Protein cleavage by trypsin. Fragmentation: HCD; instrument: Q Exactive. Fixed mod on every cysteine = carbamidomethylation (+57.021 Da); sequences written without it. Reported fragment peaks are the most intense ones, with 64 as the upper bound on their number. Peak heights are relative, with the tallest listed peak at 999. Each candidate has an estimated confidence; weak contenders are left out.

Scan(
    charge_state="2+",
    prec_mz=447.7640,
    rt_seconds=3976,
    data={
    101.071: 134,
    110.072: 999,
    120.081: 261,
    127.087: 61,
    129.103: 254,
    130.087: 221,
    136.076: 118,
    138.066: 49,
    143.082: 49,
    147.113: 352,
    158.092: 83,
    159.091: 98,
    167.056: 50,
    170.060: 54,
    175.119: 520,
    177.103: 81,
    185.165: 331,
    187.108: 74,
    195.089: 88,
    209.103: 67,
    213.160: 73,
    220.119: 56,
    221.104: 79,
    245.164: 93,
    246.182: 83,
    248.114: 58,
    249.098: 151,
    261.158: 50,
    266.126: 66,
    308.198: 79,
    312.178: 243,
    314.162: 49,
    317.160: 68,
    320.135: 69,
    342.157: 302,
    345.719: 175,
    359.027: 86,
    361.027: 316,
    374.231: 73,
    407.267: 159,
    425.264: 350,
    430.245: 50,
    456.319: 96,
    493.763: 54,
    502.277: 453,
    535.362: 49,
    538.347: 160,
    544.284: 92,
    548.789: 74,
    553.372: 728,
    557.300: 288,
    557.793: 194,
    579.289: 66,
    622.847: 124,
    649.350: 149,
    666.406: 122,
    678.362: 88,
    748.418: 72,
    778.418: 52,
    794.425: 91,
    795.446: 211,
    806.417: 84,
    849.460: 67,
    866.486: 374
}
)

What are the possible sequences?
FGHPPLVK [near certain]

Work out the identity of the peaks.
147.113 y1 | 246.182 y2 | 456.319 y4 | 553.372 y5 | 345.719 y6++ | 374.231 y7++ | 342.157 b3 | 649.350 b6 | 748.418 b7 | 129.103 y1-H2O | 130.087 y1-NH3 | 177.103 a2 | 314.162 a3 | 308.198 PPL internal | 407.267 PPLV internal | 110.072 immonium H | 120.081 immonium F